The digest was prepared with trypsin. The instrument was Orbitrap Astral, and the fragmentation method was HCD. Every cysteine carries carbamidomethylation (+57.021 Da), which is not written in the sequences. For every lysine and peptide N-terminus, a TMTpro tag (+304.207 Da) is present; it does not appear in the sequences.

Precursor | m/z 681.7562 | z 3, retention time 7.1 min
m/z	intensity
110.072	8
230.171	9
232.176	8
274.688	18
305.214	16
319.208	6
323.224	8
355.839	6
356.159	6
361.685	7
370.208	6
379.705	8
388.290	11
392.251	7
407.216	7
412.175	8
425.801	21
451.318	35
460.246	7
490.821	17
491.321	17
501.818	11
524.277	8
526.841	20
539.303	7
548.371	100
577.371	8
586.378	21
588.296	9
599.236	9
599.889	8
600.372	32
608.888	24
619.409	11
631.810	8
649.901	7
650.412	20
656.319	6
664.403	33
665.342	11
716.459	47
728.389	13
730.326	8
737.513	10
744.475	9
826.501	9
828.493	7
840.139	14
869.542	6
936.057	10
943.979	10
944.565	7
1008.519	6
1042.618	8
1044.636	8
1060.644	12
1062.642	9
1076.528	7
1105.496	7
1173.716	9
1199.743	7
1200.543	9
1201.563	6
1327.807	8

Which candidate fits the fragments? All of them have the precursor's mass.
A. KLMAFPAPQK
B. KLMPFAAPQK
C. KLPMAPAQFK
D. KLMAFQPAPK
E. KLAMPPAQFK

Which one? D, KLMAFQPAPK.

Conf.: confident, 99%
Ions assigned:
| m/z | ion |
|---|---|
| 274.688 | y2++ |
| 305.214 | whole tag |
| 425.801 | b2++ |
| 451.318 | y1 |
| 491.321 | b3++ |
| 526.841 | b4++ |
| 548.371 | y2 |
| 600.372 | b5++ |
| 619.409 | y3 |
| 664.403 | b6++ |
| 716.459 | y4 |
| 737.513 | b1 |
| 1199.743 | b5 |
| 1327.807 | b6 |